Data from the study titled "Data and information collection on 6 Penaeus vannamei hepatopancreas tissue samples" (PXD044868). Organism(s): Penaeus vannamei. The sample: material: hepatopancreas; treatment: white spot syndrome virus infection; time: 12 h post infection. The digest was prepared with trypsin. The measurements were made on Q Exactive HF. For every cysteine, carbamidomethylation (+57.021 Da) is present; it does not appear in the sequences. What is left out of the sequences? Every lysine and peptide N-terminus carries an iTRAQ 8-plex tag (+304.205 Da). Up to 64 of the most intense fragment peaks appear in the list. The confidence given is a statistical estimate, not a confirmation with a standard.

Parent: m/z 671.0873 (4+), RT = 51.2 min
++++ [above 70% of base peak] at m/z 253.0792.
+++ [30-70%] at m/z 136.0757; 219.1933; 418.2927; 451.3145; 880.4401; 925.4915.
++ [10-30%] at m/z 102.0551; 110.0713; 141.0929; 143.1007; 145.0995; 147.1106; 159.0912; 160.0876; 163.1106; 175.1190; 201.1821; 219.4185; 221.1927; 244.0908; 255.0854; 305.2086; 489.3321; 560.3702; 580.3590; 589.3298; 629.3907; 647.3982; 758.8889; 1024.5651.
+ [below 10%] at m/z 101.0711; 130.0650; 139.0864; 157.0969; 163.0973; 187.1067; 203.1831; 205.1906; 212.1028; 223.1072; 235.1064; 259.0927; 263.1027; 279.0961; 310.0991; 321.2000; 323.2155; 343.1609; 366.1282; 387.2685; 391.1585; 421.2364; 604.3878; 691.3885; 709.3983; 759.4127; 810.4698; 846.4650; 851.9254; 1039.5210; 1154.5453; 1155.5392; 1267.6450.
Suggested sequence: IAASYDVQDFIDGTGDEEK (prob. 0.99)
Calculated monoisotopic mass: 2680.3329 Da | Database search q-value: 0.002 | Neutral mass: 2680.320 Da | Order not shown by the fragments: Q8-D9, F10-I11, G13-D16
Matched peaks: 101.07 = Imm-Q, 102.06 = Imm-E, 136.08 = Imm-Y, 343.16 = internal-DVQ, 366.13 = internal-SYD, 391.16 = internal-QDF, 418.29 = b1, 451.31 = y1, 489.33 = b2, 560.37 = b3, 580.36 = y2, 629.39 = b4-H2O, 647.40 = b4, 691.39 = y3-H2O, 709.40 = y3, 810.47 = b5, 925.49 = b6, 1024.57 = b7, 1039.52 = y7, 1154.55 = y8, 1155.54 = y8 isotope, 1267.65 = b9